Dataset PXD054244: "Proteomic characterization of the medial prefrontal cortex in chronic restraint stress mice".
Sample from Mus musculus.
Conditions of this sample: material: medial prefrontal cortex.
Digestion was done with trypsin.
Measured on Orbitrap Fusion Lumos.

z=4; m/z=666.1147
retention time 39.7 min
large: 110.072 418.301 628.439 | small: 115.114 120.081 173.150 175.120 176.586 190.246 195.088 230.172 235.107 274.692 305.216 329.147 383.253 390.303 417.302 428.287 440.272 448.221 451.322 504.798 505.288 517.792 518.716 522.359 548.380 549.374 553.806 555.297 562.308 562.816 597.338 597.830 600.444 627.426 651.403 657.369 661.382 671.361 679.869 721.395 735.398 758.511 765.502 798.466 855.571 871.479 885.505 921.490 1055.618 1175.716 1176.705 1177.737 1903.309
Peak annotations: {"y1 +K[TMTpro]": 451.322, "y2 +A": 522.359, "y3 +E": 651.403, "y4 +F": 798.466, "y5 +S": 885.505, "y7 +GI": 1055.618, "b1 +[TMTpro]-I": 418.301, "b3 +PL": 628.439, "b4 +H": 765.502, "b4++": 383.253, "b5++ +N": 440.272, "b6++ +E": 504.798, "b7++ +D": 562.308, "b8++ +A": 597.830, "b9++ +F": 671.361, "b10++ +Q": 735.398, "b12+++ +HG": 555.297, "b7-NH3++": 553.806, "a1": 390.303, "a3": 600.444, "internal-HG": 195.088, "internal-SF": 235.107, "imm(H)": 110.072, "imm(F)": 120.081, "cleaved tag": 305.216}
Assignment: [TMTpro]-IPLHNEDAFQHGISFEAK[TMTpro]
Est. probability: 99%
Modifications: a TMTpro tag on the N-terminus and a TMTpro tag on K18 | Formula: C109[13C]14H187N27[15N]4O34 | Monoisotopic mass: 2660.4208 Da | Source protein: Carboxyl-terminal PDZ ligand of neuronal nitric oxide synthase protein (Nos1ap, Q9D3A8) | Order not fixed by the main ion series: P2-L3